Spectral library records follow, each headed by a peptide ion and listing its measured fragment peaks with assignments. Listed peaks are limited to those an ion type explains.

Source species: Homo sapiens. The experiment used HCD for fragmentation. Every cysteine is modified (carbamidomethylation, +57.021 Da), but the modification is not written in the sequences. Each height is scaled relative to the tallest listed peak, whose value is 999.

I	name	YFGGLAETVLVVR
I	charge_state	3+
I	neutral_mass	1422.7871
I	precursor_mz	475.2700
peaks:
(120.082,145) "imm F",
(136.077,338) "imm Y",
(143.119,43) "int. GL-CO",
(171.114,81) "int. GL",
(173.130,100) "int. TV-CO",
(175.120,190) "y1",
(185.166,163) "int. VL-CO",
(201.089,51) "int. AE",
(201.125,51) "int. TV",
(213.161,106) "int. VL",
(228.136,88) "int. GGL",
(257.163,97) "y2-NH3",
(262.121,68) "int. FGG",
(274.190,168) "y2",
(283.147,245) "a2",
(299.176,55) "int. GGLA",
(311.142,66) "b2",
(373.259,469) "y3",
(375.203,43) "int. FGGL",
(425.186,41) "b4",
(486.344,999) "y4",
(510.275,100) "a5",
(538.271,60) "b5",
(581.315,41) "a6",
(585.414,272) "y5",
(609.307,52) "b6",
(686.463,232) "y6",
(738.351,37) "b7",
(797.498,99) "y7-H2O",
(815.504,62) "y7",
(821.383,59) "b8-H2O",
(868.532,90) "y8-H2O",
(886.542,36) "y8"
END
Conf.: strong, 90%

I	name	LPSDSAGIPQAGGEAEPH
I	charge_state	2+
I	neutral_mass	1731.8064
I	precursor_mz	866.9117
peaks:
(110.072,257) "imm H",
(156.077,388) "y1",
(183.150,89) "a2",
(185.093,81) "int. PS",
(201.088,30) "int. EA",
(211.144,79) "b2",
(226.119,161) "int. PQ",
(235.119,664) "y2-H2O",
(253.130,787) "y2",
(282.109,187) "int. PSD-H2O",
(297.155,138) "int. PQA",
(300.119,437) "int. PSD",
(315.131,36) "int. AGGE",
(329.183,91) "int. SAGI",
(331.124,32) "int. DSAG",
(354.178,31) "int. PQAG",
(364.164,37) "y3-H2O",
(382.172,30) "y3",
(387.151,173) "int. PSDS",
(413.203,144) "b4",
(453.211,42) "y4",
(458.188,99) "int. PSDSA",
(515.211,254) "int. PSDSAG",
(540.243,143) "int. PQAGGE",
(600.299,307) "a7",
(610.284,221) "b7-H2O",
(628.293,419) "b7",
(696.297,113) "y7",
(723.374,79) "b8-H2O",
(767.335,159) "y8",
(820.423,30) "b9-H2O",
(992.445,999) "y10",
(1162.556,121) "y12"
END
Conf.: very strong, 99%

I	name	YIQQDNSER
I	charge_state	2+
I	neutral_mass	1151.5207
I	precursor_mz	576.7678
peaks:
(101.071,257) "imm Q",
(102.055,68) "imm E",
(136.075,980) "imm Y",
(175.119,234) "y1",
(242.149,62) "int. IQ",
(249.159,999) "a2",
(257.124,110) "int. QQ",
(277.154,107) "b2",
(304.161,29) "y2",
(391.193,99) "y3",
(405.212,58) "b3",
(429.688,329) "y7-H2O++",
(488.214,58) "y4-NH3",
(495.233,80) "y8++",
(505.237,293) "y4",
(620.260,272) "y5",
(731.288,78) "y6-NH3",
(748.320,359) "y6",
(858.369,106) "y7-H2O",
(859.357,255) "y7-NH3",
(876.378,592) "y7",
(989.462,31) "y8"
END
Conf.: very strong, 99%

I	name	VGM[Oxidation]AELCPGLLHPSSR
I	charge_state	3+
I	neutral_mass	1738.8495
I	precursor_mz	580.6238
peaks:
(157.097,98) "b2",
(175.119,309) "y1",
(201.087,103) "int. AE",
(205.064,182) "int. GM[Oxidation]",
(219.080,92) "int. M[Oxidation]A",
(235.119,107) "int. HP",
(240.133,73) "b3-CH4SO",
(268.165,78) "int. PGL",
(274.121,85) "int. LC",
(276.101,121) "int. GM[Oxidation]A",
(292.151,104) "y5++",
(304.131,217) "b3",
(314.171,104) "int. AEL",
(348.124,75) "int. M[Oxidation]AE",
(440.211,70) "b5-CH4SO",
(446.235,999) "y4",
(482.271,862) "y9++",
(518.308,85) "int. PGLLH",
(553.285,115) "y10-H2O++",
(553.772,83) "y10-NH3++",
(554.278,92) "y10-NH3++ 13C",
(559.291,221) "prec-CH4SO+++",
(562.286,466) "y10++",
(583.293,487) "y5",
(617.289,112) "b6",
(618.829,243) "y11++",
(674.342,106) "y12-H2O++",
(683.345,173) "y12++",
(683.851,182) "y12++ 13C",
(696.378,331) "y6",
(718.867,372) "y13++",
(820.899,109) "y15++",
(866.481,109) "y8",
(963.535,963) "y9",
(1123.569,154) "y10"
END
Conf.: very strong, 99%